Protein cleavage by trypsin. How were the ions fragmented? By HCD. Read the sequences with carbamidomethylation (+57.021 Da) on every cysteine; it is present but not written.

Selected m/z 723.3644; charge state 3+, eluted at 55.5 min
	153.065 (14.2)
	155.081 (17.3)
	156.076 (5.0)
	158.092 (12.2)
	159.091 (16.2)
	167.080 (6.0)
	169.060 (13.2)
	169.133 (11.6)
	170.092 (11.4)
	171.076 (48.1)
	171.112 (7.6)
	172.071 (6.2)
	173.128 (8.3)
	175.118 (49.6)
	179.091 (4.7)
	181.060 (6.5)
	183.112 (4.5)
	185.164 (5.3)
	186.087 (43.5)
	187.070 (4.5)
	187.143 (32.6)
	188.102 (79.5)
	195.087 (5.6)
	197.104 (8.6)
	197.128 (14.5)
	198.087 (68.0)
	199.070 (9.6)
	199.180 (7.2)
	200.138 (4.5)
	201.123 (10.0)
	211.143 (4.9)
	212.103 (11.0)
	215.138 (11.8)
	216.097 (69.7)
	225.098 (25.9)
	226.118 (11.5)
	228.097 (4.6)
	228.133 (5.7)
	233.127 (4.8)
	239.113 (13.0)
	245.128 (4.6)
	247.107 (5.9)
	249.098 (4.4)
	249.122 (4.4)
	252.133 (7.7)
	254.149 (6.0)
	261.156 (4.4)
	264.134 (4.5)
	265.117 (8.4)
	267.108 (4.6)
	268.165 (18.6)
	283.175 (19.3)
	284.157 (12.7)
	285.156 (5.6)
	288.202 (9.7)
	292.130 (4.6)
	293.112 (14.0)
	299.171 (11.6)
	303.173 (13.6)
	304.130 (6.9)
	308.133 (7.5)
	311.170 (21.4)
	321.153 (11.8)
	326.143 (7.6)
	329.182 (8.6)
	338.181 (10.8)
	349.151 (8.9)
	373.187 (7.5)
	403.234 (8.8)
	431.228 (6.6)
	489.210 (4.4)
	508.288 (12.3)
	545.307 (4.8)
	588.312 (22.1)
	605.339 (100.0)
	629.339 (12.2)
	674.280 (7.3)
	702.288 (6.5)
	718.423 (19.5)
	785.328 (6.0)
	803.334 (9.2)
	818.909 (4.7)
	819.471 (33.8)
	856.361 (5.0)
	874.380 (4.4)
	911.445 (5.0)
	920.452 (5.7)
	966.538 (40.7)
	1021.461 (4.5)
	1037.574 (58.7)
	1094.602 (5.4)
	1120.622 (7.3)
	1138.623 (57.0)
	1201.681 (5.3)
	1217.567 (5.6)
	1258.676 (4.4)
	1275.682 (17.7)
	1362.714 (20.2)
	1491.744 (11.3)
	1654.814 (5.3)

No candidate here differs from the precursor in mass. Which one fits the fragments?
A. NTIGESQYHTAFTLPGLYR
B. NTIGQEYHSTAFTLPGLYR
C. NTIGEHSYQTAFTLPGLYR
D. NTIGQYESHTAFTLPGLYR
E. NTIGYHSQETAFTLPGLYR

D: NTIGQYESHTAFTLPGLYR. Number of matched b and y ions: 14 for A, 15 for B, 13 for C, 17 for D and 13 for E.

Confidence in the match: 99%
Peaks accounted for: y5 at 605.34; a2 at 188.10; b2 at 216.10; b2-H2O at 198.09; y9 at 1037.57; y10 at 1138.62; y1 at 175.12; int. GQ at 186.09; y8 at 966.54; y7 at 819.47; int. TI-CO at 187.14; int. SH at 225.10; y5-NH3 at 588.31; b3-H2O at 311.17; y12 at 1362.71; y6 at 718.42; int. LPG at 268.17; y11 at 1275.68; int. PG at 155.08; int. TI-H2O at 197.13; int. YE at 293.11; y5++ at 303.17; int. HT at 239.11; y4 at 508.29; y1-NH3 at 158.09; y11-H2O++ at 629.34; y2-NH3 at 321.15; int. TI at 215.14; int. IGQ at 299.17; y13 at 1491.74; y2 at 338.18; b2-NH3 at 199.07; int. GQY at 349.15; b3 at 329.18; int. SH-CO at 197.10; int. YE-CO at 265.12; int. SHT at 326.14; int. IG at 171.11; int. SHT-H2O at 308.13; y10-H2O at 1120.62; int. PGLY at 431.23; y16++ at 920.45; y14 at 1654.81; y16-H2O++ at 911.45; int. LP at 211.14; y14-H2O++ at 818.91; int. QY at 292.13; int. QY-CO at 264.13; int. FT at 249.12